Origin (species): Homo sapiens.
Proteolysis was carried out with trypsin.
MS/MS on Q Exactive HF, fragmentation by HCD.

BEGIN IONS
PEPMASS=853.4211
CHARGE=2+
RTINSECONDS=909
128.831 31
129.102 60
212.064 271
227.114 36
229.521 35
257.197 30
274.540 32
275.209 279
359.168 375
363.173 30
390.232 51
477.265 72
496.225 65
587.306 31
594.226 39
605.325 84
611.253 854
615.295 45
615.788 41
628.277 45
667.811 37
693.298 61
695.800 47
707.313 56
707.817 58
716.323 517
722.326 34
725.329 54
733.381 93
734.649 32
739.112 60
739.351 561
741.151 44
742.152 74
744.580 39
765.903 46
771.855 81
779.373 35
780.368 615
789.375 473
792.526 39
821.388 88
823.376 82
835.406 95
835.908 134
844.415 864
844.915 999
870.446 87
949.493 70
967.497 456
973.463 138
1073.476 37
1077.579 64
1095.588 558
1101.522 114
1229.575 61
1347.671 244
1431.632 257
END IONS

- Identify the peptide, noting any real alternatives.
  {"SRDHDKPHQQSDKK": "99%"}

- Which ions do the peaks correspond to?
  y1-H2O+ at 129.102 | b2-NH3+ at 227.114 | y2-H2O+ at 257.197 | y2+ at 275.209 | b3+ at 359.168 | y3+ at 390.232 | y4+ at 477.265 | b4+ at 496.225 | y5-H2O+ at 587.306 | b5-NH3+ at 594.226 | y5+ at 605.325 | b5+ at 611.253 | b10++ at 615.295 | internal PHQQSD at 693.298 | b12-H2O++ at 707.313 | b12-NH3++ at 707.817 | b12++ at 716.323 | b6-NH3+ at 722.326 | y6+ at 733.381 | b6+ at 739.351 | b13-NH3++ at 771.855 | b13++ at 780.368 | precursor-H2O++ at 844.415 | precursor-NH3++ at 844.915 | y7+ at 870.446 | y8-H2O+ at 949.493 | y8+ at 967.497 | b8+ at 973.463 | y9-H2O+ at 1077.579 | y9+ at 1095.588 | b9+ at 1101.522 | b10+ at 1229.575 | y11+ at 1347.671 | b12+ at 1431.632